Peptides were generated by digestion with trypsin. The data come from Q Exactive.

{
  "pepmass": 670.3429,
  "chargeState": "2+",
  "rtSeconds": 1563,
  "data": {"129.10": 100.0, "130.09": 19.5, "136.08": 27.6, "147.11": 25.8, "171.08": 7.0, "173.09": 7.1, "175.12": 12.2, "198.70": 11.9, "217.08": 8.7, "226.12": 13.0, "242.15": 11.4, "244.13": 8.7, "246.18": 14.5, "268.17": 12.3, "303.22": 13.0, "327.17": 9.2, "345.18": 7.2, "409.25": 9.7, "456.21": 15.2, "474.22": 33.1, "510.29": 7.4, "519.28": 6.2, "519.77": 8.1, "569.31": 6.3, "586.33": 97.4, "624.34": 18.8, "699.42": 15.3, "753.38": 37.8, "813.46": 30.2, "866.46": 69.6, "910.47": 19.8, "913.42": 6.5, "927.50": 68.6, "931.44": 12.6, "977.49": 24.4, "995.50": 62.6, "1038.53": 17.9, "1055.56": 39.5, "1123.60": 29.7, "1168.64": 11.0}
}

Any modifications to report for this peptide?
No, nothing to report.

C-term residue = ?
Lysine (K)

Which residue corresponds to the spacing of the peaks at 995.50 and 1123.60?
Subtraction gives 128.10, which matches the residue mass of lysine (K) (128.09).

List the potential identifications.
TDKEIENTYVK
Estimated confidence: firm

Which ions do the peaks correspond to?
{"y1": 147.11, "y2": 246.18, "y3": 409.25, "y4": 510.29, "y5": 624.34, "y6": 753.38, "y7": 866.46, "y8": 995.50, "y9": 1123.60, "b2": 217.08, "b3": 345.18, "b4": 474.22, "b8": 931.44, "y1-H2O": 129.10, "y1-NH3": 130.09, "y8-H2O": 977.49, "b3-H2O": 327.17, "b4-H2O": 456.21, "b8-H2O": 913.42, "internal DK": 244.13, "imm. Y": 136.08}
Looks chimeric with: ATLQNNLPGEKR, charge 2, m/z 670.87; its peaks: b2 173.09, y1 175.12, y2 303.22, y5 586.33, y6 699.42, y7 813.46, y8 927.50, b10 1038.53, y9 1055.56, y10 1168.64